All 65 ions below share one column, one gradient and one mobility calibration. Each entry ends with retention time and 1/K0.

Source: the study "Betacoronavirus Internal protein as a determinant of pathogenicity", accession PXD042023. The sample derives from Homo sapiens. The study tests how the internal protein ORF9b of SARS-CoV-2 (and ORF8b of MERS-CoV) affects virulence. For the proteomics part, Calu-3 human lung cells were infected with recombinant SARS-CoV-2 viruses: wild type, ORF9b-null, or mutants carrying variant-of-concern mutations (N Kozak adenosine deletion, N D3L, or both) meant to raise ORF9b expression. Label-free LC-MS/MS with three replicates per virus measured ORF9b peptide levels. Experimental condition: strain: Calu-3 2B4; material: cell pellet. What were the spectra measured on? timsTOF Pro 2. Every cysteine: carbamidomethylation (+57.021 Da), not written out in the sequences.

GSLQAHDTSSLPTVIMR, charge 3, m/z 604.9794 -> 1/K0 0.892, RT 33.5 min
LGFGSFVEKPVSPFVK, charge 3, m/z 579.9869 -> 1/K0 0.876, RT 42.6 min
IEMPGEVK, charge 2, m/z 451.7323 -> 1/K0 0.818, RT 23.4 min
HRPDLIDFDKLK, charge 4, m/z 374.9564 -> 1/K0 0.750, RT 28.2 min
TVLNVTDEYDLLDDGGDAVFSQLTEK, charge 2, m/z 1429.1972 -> 1/K0 1.415, RT 53.1 min
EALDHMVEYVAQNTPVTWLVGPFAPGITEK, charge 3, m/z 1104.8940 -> 1/K0 1.100, RT 56.4 min
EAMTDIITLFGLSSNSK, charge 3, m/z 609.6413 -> 1/K0 0.908, RT 53.6 min
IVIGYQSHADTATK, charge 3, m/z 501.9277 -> 1/K0 0.807, RT 19.3 min
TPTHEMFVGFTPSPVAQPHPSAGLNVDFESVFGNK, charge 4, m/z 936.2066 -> 1/K0 1.091, RT 48.1 min
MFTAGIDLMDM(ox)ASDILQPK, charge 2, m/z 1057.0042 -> 1/K0 1.291, RT 52.7 min
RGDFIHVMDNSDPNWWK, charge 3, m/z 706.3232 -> 1/K0 0.901, RT 40.2 min
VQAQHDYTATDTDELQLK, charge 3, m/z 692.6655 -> 1/K0 0.897, RT 27.2 min
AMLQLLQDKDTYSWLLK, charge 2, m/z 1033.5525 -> 1/K0 1.286, RT 49.4 min
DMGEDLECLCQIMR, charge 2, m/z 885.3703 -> 1/K0 1.098, RT 49.4 min
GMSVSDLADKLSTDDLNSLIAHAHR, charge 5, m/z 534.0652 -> 1/K0 0.802, RT 45.0 min
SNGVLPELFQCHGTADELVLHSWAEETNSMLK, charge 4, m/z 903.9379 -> 1/K0 1.092, RT 50.9 min
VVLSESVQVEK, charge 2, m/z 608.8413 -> 1/K0 0.926, RT 26.1 min
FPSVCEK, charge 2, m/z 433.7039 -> 1/K0 0.776, RT 18.6 min
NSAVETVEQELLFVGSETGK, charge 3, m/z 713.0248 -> 1/K0 0.953, RT 51.6 min
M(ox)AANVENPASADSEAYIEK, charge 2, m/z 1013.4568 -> 1/K0 1.176, RT 28.5 min
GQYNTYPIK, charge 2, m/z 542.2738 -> 1/K0 0.856, RT 20.2 min
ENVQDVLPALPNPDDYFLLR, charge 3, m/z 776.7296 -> 1/K0 0.985, RT 54.1 min
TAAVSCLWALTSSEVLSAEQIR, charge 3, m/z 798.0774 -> 1/K0 1.050, RT 53.2 min
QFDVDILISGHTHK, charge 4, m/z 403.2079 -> 1/K0 0.720, RT 35.8 min
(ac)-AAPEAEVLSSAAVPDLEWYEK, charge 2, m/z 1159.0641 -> 1/K0 1.339, RT 53.8 min
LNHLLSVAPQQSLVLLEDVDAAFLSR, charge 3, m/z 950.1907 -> 1/K0 1.038, RT 56.1 min
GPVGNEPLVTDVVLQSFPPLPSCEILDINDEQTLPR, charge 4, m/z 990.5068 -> 1/K0 0.987, RT 56.6 min
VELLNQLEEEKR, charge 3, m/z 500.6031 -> 1/K0 0.791, RT 30.9 min
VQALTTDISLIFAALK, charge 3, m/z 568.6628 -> 1/K0 0.852, RT 57.0 min
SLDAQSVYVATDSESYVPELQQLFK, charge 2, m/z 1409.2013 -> 1/K0 1.432, RT 52.9 min
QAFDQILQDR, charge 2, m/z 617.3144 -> 1/K0 0.930, RT 35.0 min
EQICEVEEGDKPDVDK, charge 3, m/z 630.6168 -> 1/K0 0.902, RT 21.1 min
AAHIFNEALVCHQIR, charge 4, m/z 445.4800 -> 1/K0 0.808, RT 28.1 min
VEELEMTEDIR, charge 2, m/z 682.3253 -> 1/K0 0.966, RT 33.3 min
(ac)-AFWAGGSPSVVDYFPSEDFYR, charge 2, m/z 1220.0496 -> 1/K0 1.284, RT 57.1 min
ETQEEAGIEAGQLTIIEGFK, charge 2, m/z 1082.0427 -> 1/K0 1.349, RT 46.6 min
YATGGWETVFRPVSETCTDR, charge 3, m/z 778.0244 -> 1/K0 0.928, RT 39.5 min
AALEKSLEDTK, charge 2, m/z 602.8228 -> 1/K0 0.943, RT 15.7 min
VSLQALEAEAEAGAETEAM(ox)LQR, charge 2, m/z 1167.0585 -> 1/K0 1.273, RT 47.1 min
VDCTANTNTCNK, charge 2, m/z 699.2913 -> 1/K0 0.952, RT 8.3 min
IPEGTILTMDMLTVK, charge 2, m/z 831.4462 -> 1/K0 1.097, RT 49.0 min
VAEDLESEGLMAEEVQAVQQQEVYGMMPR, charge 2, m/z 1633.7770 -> 1/K0 1.499, RT 51.4 min
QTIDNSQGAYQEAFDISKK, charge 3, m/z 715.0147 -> 1/K0 0.971, RT 31.4 min
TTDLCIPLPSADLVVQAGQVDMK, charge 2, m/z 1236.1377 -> 1/K0 1.363, RT 51.2 min
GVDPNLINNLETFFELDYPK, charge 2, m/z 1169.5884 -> 1/K0 1.279, RT 57.9 min
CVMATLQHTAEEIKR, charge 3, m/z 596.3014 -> 1/K0 0.864, RT 30.1 min
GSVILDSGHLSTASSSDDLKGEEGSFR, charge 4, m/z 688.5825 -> 1/K0 0.961, RT 33.4 min
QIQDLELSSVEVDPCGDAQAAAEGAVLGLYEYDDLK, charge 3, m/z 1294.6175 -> 1/K0 1.345, RT 54.1 min
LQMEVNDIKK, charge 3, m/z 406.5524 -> 1/K0 0.719, RT 20.6 min
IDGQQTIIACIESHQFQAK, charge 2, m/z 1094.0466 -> 1/K0 1.381, RT 40.4 min
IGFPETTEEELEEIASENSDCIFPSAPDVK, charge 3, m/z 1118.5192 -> 1/K0 1.261, RT 53.0 min
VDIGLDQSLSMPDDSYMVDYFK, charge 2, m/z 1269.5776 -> 1/K0 1.345, RT 52.2 min
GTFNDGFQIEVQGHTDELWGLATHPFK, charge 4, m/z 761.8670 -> 1/K0 0.988, RT 48.5 min
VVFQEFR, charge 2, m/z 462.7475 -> 1/K0 0.819, RT 29.3 min
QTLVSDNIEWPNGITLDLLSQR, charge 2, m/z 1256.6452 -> 1/K0 1.369, RT 53.1 min
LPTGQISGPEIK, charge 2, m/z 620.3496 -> 1/K0 0.920, RT 29.0 min
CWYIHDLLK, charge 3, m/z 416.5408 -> 1/K0 0.751, RT 38.6 min
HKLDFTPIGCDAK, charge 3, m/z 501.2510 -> 1/K0 0.791, RT 22.6 min
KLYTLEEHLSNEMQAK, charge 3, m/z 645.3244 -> 1/K0 0.905, RT 28.4 min
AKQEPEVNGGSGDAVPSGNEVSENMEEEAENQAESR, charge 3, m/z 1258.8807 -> 1/K0 1.117, RT 33.3 min
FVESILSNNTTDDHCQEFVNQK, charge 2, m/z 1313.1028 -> 1/K0 1.365, RT 35.4 min
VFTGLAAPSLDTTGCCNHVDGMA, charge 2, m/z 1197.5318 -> 1/K0 1.319, RT 42.0 min
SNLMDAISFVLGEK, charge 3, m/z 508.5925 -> 1/K0 0.809, RT 55.2 min
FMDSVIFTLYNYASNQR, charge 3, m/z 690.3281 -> 1/K0 0.958, RT 53.5 min
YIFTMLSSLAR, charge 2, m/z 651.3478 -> 1/K0 0.988, RT 48.5 min